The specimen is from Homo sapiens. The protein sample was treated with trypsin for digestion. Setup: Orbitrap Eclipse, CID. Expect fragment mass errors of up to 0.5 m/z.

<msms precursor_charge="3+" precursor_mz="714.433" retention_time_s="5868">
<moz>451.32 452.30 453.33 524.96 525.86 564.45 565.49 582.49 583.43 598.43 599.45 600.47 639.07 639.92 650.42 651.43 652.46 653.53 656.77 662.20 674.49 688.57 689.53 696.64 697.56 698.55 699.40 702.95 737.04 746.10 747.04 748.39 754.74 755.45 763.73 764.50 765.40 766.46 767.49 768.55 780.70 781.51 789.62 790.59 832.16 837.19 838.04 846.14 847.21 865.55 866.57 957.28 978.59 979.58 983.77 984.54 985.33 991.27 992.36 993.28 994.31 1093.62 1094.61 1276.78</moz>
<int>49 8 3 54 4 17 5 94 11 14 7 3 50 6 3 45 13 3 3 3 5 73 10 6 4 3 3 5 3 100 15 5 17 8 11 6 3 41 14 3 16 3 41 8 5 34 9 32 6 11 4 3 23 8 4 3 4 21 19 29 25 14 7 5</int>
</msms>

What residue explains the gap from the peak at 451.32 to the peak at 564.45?
That is a gap of 113.13, so it matches leucine or isoleucine (L/I) (residue mass 113.08).

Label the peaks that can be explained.
  451.32 y1 +K[TMTpro]
  564.45 y2 +L
  651.43 y3 +S
  766.46 y4 +D
  865.55 y5 +V
  978.59 y6 +L
  1093.62 y7 +D
  524.96 b6++
  582.49 b7++ +D
  1276.78 b8 +L
  639.07 b8++
  688.57 b9++ +V
  746.10 b10++ +D
  789.62 b11++ +S
  846.14 b12++ +L
  748.39 y4-H2O
  780.70 b11-H2O++
  837.19 b12-H2O++
  452.30 y1 isotope
  565.49 y2 isotope
  652.46 y3 isotope
  767.49 y4 isotope
  866.57 y5 isotope
  979.58 y6 isotope
  1094.61 y7 isotope

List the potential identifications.
- [TMTpro]-RLFLVDDLVDSLK[TMTpro], probability 0.99